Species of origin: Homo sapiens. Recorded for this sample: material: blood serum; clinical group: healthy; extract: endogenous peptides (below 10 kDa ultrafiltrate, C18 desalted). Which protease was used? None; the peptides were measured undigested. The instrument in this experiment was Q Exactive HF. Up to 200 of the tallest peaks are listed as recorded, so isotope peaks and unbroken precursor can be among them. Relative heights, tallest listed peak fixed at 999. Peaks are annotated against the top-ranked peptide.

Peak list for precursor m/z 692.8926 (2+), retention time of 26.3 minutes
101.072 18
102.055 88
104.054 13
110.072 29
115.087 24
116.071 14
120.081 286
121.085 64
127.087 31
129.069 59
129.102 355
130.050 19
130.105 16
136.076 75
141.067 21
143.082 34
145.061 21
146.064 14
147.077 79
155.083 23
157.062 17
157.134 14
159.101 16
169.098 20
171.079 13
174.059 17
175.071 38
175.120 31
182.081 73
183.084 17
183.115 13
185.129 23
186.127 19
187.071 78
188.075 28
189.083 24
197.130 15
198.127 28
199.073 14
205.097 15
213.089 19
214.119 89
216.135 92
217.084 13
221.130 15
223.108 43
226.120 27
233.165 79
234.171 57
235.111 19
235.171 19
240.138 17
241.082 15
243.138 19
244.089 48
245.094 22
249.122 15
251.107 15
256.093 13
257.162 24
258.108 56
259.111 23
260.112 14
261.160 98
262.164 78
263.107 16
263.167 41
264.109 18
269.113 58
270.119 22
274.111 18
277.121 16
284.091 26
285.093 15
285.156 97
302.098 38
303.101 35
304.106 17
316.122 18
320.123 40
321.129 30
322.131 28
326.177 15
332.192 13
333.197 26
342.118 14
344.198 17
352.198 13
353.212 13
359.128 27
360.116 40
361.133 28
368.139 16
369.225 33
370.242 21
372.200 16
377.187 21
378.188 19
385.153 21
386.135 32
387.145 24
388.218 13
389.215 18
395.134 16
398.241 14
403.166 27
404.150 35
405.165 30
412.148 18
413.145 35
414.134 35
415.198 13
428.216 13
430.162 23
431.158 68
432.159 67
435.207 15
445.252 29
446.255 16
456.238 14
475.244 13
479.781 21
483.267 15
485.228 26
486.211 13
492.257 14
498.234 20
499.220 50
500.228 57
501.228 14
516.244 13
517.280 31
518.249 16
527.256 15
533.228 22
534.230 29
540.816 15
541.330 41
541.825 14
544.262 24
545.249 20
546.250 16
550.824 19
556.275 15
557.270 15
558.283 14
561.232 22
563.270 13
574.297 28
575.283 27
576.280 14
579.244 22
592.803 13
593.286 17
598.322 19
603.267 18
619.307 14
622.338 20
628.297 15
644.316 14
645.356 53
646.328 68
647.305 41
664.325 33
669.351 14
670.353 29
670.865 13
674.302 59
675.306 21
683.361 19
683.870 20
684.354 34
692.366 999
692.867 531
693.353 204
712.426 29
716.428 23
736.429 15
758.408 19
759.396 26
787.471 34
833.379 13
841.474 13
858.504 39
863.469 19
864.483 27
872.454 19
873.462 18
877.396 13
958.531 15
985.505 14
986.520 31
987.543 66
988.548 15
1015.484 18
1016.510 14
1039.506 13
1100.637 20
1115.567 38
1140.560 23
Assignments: 101.07 -> immonium Q, 102.06 -> immonium E, 115.09 -> a(2)+, 130.05 -> y(1)-NH3+, 143.08 -> b(2)+, 147.08 -> y(1)+, 186.13 -> a(3)+, 214.12 -> b(3)+, 257.16 -> a(4)+, 258.11 -> y(2)-H2O+, 259.11 -> y(2)-H2O+ iso1, 285.16 -> b(4)+, 398.24 -> b(5)+, 550.82 -> y(10)++, 598.32 -> b(7)+, 669.35 -> b(8)+, 716.43 -> y(6)+, 787.47 -> y(7)+, 841.47 -> y(8)-NH3+, 858.50 -> y(8)+, 987.54 -> y(9)+, 988.55 -> y(9)+ iso1, 1100.64 -> y(10)+
Peptide call: AAAAIEAAAKKLEQ
Match probability: 99%
Chemical formula: C60H105N17O20
Monoisotopic mass: 1383.7722 Da
Matched intensity: 11%
Bonds covered: 8 of 13
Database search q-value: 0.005
Organism: Homo sapiens